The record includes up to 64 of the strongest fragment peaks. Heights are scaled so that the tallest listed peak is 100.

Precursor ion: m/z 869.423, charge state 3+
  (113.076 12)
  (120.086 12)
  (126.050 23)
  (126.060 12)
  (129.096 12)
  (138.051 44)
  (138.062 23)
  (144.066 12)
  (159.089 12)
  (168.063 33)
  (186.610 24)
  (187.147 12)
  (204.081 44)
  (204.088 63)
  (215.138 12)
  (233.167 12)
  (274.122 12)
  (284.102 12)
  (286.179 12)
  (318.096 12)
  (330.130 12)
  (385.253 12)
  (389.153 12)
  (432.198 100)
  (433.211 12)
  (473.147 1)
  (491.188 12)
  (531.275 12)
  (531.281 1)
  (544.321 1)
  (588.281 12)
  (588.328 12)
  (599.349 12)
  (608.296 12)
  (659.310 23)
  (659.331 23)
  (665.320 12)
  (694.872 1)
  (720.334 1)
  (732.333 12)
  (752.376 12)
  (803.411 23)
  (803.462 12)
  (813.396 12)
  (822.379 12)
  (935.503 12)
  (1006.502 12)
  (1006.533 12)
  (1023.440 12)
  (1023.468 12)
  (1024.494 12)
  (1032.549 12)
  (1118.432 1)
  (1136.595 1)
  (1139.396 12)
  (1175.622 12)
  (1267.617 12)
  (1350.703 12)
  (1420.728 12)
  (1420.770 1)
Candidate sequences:
1. TLAVIGPNADATNTMLSNYAGVPC(cam)R | 0.90
Modified residues: carbamidomethylation on C24
Calculated monoisotopic mass: 2605.2629 Da
Share of listed intensity explained: 29%
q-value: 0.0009
Observed mass: 2605.247 Da
Stretches of unproven order: T1-L2, I5-T14, S17-N18, P23-R25
Peak annotations: 187.15 (a2); 215.14 (b2); 286.18 (b3); 385.25 (b4); 432.20 (y3); 433.21 (int. TMLS); 531.28 (y4); 588.28 (y5); 659.33 (y6); 822.38 (y7); 935.50 (b10-NH3); 1006.53 (b11-NH3); 1023.47 (y9); 1136.60 (y10); 1267.62 (y11)

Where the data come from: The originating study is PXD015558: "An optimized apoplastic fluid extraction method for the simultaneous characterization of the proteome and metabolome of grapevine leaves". The sample is from Vitis vinifera. The sample: material: leaf apoplastic fluid; extract: apoplastic proteins, methanol/ammonium acetate precipitated, in-gel trypsin digest. Protein cleavage by trypsin. Measurements were performed with TripleTOF 6600 as the instrument.